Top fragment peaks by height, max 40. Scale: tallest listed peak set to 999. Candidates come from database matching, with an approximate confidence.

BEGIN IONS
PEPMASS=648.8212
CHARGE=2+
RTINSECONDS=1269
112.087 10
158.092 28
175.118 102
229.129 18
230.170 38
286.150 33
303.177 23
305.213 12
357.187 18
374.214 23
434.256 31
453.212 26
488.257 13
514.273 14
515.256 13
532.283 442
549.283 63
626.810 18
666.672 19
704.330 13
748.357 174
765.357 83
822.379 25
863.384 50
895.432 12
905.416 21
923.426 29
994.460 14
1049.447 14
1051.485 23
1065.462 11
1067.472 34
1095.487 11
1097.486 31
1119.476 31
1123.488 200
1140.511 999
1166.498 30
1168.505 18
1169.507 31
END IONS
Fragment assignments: 175.118 [y1 +R] | 303.177 [y3 +GA] | 374.214 [y4 +A] | 532.283 [y6 +GT] | 748.357 [y8 +TD] | 863.384 [y9 +D] | 434.256 [b1 +(+304.21)-E] | 549.283 [b2 +D] | 765.357 [b4 +TD] | 822.379 [b5 +G] | 923.426 [b6 +T] | 994.460 [b7 +A] | 1051.485 [b8 +G] | 158.092 [y1-NH3] | 229.129 [y2-NH3] | 286.150 [y3-NH3] | 357.187 [y4-NH3] | 514.273 [y6-H2O] | 515.256 [y6-NH3] | 905.416 [b6-H2O] | 895.432 [a6] | 112.087 [immonium R-NH3] | 305.213 [cleaved tag]
Proposed sequence: (+304.21)-EDTDGTAGAR
Confidence: 99%
From protein: U7 snRNA-associated Sm-like protein LSm11 (Lsm11, Q8BUV6); Taxon: Mus musculus; Order taken from the database: T3-D4

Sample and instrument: The sample analysed here came from Mus musculus. Experimental condition: material: chondrocytes; extract: total protein (unenriched); fraction: 01. Digest: trypsin. MS instrument: Orbitrap Fusion Lumos.